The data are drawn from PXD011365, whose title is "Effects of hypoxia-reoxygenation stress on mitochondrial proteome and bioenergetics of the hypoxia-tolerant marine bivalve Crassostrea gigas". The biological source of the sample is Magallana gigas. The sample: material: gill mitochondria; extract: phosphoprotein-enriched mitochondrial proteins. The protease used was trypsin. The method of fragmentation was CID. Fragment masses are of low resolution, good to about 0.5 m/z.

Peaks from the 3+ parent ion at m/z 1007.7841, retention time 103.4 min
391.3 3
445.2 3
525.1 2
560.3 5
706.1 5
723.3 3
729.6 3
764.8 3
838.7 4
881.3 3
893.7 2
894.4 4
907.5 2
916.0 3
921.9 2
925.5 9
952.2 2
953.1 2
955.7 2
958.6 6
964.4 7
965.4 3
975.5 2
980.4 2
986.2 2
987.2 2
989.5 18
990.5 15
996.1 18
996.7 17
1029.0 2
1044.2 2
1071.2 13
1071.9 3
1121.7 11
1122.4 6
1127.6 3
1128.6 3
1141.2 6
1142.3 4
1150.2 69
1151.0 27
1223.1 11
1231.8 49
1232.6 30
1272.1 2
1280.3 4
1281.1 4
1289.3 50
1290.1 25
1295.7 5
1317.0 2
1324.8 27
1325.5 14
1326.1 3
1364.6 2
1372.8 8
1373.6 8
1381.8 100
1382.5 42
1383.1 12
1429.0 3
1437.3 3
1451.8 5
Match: MQNADYGTYQC[Propionamide]FATNDYGTSLSKPFK, fairly high
PTMs: propionamide on C11
Calculated monoisotopic mass: 3020.3321 Da
Precursor mass error: -0.5 ppm
Precursor neutral mass: 3020.330 Da
Ions assigned: 391.3 (y3+) | 445.2 (b4+) | 560.3 (b5+) | 723.3 (b6+) | 729.6 (y13++) | 764.8 (y14++) | 838.7 (y15++) | 881.3 (b8+) | 907.5 (y8+) | 925.5 (y16++) | 989.5 (y17++) | 1071.2 (y18++) | 1121.7 (y19++) | 1127.6 (y10+) | 1128.6 (y10+ isotope) | 1150.2 (y20++) | 1231.8 (y21++) | 1289.3 (y22++) | 1324.8 (y23++) | 1372.8 (y24-H2O++) | 1381.8 (y24++)